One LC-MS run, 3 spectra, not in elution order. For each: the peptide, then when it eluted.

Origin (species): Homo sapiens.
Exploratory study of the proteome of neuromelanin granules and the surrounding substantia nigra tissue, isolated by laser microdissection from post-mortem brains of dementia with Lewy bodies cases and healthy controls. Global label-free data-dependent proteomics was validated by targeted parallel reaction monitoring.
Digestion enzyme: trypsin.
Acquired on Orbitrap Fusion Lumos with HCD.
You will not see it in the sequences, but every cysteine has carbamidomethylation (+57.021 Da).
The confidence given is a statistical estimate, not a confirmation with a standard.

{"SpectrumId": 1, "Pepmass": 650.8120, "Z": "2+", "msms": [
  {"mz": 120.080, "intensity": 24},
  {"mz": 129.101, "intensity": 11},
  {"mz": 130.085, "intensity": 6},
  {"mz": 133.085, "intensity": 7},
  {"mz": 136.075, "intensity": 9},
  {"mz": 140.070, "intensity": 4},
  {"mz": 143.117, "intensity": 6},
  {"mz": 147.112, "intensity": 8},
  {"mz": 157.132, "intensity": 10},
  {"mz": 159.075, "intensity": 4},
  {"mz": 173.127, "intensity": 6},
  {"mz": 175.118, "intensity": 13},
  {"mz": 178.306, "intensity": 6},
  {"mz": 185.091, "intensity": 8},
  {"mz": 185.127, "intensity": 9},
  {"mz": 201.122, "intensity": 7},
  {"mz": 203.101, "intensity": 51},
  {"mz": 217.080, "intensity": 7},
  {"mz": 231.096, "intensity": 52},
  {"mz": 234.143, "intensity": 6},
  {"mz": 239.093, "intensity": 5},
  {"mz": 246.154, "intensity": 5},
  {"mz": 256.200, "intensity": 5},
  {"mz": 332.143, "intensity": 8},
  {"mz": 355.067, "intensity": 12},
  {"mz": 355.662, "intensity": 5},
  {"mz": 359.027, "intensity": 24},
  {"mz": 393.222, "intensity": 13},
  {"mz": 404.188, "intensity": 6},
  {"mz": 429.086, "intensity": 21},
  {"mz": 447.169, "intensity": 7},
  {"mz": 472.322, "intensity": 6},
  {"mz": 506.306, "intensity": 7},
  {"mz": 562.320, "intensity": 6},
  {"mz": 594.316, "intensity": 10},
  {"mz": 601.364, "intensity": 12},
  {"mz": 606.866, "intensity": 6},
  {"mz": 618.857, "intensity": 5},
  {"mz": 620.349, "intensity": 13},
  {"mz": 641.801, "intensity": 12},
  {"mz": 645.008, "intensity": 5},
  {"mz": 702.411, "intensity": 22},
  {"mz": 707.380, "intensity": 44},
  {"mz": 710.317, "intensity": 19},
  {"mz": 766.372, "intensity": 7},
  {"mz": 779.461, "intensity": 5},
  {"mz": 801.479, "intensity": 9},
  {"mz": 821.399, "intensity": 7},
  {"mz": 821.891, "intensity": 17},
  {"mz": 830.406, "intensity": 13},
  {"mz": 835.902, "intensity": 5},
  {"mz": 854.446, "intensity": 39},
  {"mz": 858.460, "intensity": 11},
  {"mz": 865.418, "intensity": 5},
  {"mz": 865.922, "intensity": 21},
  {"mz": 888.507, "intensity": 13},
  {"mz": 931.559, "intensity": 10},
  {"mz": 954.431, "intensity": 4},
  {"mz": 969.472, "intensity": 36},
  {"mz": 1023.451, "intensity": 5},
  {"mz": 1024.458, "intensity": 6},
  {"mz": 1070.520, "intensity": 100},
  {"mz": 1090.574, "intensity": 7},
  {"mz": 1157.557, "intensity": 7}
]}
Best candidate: TETDFSNLFAR
Match confidence: 99%
Peak assignments:
y9	1070.520
b2	231.096
a2	203.101
y6	707.380
y7	854.446
y8	969.472
imm F	120.080
y3	393.222
y5	620.349
y1	175.118
precursor-H2O++	641.801
b3	332.143
b4	447.169
y4	506.306
internal-TD	217.080
y2	246.154
Eluted at 70.3 min

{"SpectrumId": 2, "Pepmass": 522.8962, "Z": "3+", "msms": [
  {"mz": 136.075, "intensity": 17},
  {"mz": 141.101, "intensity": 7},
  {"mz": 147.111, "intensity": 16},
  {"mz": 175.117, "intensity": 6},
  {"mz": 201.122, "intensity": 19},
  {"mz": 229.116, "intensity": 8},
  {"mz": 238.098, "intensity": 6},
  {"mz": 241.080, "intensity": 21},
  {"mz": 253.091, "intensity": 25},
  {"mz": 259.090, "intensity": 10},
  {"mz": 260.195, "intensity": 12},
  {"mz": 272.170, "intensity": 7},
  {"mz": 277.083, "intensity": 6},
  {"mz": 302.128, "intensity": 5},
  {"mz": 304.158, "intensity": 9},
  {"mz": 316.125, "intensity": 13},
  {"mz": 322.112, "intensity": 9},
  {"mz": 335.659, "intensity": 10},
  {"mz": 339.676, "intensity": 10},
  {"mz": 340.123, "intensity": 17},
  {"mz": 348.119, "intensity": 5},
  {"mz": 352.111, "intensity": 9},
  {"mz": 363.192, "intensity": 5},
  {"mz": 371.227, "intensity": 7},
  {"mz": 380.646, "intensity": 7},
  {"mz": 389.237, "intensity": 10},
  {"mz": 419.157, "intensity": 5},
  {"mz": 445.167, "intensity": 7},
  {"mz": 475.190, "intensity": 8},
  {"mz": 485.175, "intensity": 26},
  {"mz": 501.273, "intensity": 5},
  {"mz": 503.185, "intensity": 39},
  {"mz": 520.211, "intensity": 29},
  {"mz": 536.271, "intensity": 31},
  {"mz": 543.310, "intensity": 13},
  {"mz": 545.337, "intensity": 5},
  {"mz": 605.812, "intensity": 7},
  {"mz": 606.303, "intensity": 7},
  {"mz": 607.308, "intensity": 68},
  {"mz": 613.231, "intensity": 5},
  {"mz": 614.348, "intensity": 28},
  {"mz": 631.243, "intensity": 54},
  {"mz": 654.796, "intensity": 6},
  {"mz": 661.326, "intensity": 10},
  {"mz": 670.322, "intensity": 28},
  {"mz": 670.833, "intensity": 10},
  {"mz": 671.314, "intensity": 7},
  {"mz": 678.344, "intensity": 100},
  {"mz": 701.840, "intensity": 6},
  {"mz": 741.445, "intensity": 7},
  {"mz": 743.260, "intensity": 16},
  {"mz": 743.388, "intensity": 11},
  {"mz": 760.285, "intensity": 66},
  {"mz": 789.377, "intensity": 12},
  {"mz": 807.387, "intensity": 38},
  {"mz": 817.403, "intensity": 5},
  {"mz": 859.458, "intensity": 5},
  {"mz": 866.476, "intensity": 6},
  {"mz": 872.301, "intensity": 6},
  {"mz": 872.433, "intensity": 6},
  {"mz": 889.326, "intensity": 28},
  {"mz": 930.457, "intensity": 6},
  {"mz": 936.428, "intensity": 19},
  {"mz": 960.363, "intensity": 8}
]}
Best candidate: DHSYQEEAAM[Oxidation]ELK
Match confidence: 98%
Peak assignments:
y6	678.344
y5	607.308
b6	760.285
b5	631.243
b4	503.185
y7	807.387
y4	536.271
y6-CH4SO	614.348
b7	889.326
b4-H2O	485.175
b2	253.091
internal-EE-H2O	241.080
y8	936.428
imm Y	136.075
b3	340.123
b6-NH3	743.260
y1	147.111
b5++	316.125
y5-CH4SO	543.310
y7-H2O	789.377
y2	260.195
y7-CH4SO	743.388
y6++	339.676
y3	389.237
internal-EE	259.090
y5++	304.158
b3-H2O	322.112
b8	960.363
a4	475.190
b6++	380.646
y3-H2O	371.227
b7++	445.167
y8-CH4SO	872.433
b7-NH3	872.301
internal-M[Oxidation]E	277.083
b5-H2O	613.231
internal-EAAM[Oxidation]	419.157
internal-AM[Oxidation]E	348.119
Eluted at 33.8 min

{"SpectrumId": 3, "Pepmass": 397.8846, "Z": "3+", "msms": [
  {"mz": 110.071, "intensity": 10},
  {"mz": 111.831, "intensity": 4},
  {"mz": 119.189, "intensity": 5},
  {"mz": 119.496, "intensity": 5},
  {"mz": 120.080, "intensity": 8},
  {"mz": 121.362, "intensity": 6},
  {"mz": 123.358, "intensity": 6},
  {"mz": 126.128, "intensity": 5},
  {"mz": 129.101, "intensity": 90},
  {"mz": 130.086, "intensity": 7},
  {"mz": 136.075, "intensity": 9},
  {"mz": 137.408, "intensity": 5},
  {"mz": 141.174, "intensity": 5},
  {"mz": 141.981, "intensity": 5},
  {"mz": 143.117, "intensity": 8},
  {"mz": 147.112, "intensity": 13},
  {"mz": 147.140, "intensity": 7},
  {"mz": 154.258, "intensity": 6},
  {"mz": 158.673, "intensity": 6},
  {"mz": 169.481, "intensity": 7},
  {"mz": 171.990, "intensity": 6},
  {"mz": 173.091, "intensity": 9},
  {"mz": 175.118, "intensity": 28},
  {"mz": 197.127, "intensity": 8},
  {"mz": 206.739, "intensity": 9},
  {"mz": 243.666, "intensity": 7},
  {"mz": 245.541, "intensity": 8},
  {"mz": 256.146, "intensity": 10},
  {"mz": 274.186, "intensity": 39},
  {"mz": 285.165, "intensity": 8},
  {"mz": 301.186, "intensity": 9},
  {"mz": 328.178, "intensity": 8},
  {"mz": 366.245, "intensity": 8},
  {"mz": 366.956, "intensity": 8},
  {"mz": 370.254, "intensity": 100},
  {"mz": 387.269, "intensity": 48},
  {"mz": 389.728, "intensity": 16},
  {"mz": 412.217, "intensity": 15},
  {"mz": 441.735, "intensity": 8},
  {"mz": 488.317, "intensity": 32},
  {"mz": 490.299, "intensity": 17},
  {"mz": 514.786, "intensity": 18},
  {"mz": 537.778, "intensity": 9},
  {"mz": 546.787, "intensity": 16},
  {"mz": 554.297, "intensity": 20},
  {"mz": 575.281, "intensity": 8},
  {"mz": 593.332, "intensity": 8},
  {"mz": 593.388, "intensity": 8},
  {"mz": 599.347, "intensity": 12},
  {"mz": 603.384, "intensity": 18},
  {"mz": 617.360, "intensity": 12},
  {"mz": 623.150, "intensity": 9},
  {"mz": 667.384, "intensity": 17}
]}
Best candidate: VKAEM[Oxidation]ETLVR
Match confidence: 99%
Peak assignments:
y3	387.269
y2	274.186
y4	488.317
y1	175.118
y9-CH4SO++	514.786
y9++	546.787
y5	617.360
y5-H2O	599.347
y9-H2O++	537.778
b5	575.281
Eluted at 21.0 min